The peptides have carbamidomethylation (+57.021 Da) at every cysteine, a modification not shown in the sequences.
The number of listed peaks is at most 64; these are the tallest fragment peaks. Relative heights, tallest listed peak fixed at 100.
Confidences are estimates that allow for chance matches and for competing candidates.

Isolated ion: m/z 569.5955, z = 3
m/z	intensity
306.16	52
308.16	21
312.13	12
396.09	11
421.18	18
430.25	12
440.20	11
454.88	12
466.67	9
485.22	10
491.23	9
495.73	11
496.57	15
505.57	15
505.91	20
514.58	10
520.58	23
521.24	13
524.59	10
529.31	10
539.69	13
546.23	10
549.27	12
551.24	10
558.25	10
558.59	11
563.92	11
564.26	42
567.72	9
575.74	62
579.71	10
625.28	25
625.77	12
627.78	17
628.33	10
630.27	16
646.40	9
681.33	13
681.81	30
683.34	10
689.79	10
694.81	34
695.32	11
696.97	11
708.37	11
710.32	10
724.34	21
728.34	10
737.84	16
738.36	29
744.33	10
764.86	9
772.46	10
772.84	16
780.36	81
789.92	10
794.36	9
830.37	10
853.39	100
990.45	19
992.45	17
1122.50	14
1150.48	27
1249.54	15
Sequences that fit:
#1 FNT[Dehydrated]LVCHDGLFDMR, 0.85
#2 another sequence or form, 0.15
PTMs: dehydration on T3 | Molecular formula: C75H111N21O21S2 | Matched intensity: 45%
Peak identities:
306.16  y2
421.18  y3
454.88  y11³⁺
485.22  b8²⁺
563.92  parent-NH3³⁺
575.74  y9²⁺
625.28  y10²⁺
681.33  y5
681.81  y11²⁺
738.36  y6
780.36  y13²⁺
853.39  y7
990.45  y8
1122.50  b10-NH3
1150.48  y9
1249.54  y10

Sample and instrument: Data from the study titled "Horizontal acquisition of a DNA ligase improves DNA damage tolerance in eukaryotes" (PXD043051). Sample origin: Adineta vaga. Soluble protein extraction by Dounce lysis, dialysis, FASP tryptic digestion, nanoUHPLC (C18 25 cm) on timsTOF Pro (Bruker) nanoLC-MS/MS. Sample details: material: whole animal soluble protein extract. Digested with trypsin. The mass spectrometer was timsTOF Pro.